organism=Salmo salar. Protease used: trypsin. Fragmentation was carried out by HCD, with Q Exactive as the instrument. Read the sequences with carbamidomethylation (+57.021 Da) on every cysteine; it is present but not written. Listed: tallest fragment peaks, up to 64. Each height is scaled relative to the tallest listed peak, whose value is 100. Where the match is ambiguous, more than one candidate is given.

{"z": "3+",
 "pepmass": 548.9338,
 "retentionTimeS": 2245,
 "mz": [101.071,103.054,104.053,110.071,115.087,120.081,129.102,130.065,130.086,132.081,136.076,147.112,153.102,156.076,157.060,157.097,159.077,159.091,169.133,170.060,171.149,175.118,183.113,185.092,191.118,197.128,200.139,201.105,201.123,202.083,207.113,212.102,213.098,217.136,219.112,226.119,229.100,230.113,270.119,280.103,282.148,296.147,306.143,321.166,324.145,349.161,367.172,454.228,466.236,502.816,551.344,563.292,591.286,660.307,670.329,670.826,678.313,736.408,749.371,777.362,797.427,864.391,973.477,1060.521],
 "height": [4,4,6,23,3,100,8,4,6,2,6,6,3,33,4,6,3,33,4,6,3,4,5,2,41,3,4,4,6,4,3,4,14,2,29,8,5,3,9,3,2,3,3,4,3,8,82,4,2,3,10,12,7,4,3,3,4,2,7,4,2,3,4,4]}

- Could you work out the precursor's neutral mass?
  Applying (m/z − 1.00728) × 3 yields 1643.780 Da.

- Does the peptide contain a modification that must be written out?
  No reportable modification.

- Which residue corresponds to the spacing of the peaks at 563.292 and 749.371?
  The observed gap, 186.079, agrees with the residue mass of tryptophan (W), 186.079.

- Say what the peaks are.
  156.076 y(1), 213.098 y(2), 270.119 y(3), 367.172 y(4), 466.236 y(5), 563.292 y(6), 282.148 y(6)++, 749.371 y(7), 670.329 y(12)++, 219.112 b(2), 306.143 b(3), 349.161 y(4)-H2O, 191.118 a(2), 157.097 internal SP-CO, 159.077 internal AS, 169.133 internal PV-CO, 185.092 internal SP, 197.128 internal PV, 212.102 internal PGG, 226.119 internal PQ, 296.147 internal HW-CO, 324.145 internal HW, 454.228 internal PQLD, 591.286 internal PQLDH, 777.362 internal PQLDHW, 101.071 immonium Q, 110.071 immonium H, 120.081 immonium F, 159.091 immonium W, 670.826 y(12)++ iso1

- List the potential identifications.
  - FASPQLDHWPVPGGH - 99%

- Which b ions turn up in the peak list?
  b2 and b3.

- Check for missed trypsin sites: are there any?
  No site was missed.